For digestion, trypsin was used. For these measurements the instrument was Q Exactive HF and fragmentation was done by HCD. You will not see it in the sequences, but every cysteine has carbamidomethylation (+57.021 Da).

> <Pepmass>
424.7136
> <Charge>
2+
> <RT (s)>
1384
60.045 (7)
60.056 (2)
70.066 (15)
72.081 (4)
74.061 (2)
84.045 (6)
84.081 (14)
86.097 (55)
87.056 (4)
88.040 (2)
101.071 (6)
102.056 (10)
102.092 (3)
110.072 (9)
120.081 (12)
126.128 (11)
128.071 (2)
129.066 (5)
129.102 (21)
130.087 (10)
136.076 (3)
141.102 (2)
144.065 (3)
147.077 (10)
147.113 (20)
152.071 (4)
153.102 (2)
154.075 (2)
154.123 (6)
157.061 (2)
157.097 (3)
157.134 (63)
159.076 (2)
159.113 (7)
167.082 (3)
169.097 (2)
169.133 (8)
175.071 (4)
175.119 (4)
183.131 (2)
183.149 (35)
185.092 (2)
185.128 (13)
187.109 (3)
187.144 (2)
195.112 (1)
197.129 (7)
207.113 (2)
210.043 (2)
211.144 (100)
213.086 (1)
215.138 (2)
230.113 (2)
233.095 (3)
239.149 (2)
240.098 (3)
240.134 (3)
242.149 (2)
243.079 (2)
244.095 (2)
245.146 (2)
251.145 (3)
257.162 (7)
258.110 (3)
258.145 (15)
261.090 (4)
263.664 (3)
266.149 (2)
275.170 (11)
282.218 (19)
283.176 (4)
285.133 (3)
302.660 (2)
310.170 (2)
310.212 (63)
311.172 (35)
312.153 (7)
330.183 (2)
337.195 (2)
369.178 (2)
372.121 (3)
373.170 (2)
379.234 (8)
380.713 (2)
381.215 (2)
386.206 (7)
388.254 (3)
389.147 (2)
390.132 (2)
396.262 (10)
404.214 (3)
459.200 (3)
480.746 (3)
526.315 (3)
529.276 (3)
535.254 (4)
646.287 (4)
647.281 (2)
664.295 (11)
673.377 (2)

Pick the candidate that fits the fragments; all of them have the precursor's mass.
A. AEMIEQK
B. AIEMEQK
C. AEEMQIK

It's B: AIEMEQK.

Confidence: good, 95%
Interpreted peaks:
- 84.045: imm E-H2O
- 84.081: imm K-NH3
- 86.097: imm L/I
- 101.071: imm Q
- 102.056: imm E
- 129.102: y1-H2O
- 130.087: y1-NH3
- 147.113: y1
- 157.134: a2
- 185.128: b2
- 257.162: y2-H2O
- 258.145: y2-NH3
- 275.170: y2
- 372.121: internal EME-H2O
- 386.206: y3-H2O
- 389.147: internal MEQ
- 390.132: internal EME
- 404.214: y3
- 535.254: y4
- 646.287: y5-H2O
- 664.295: y5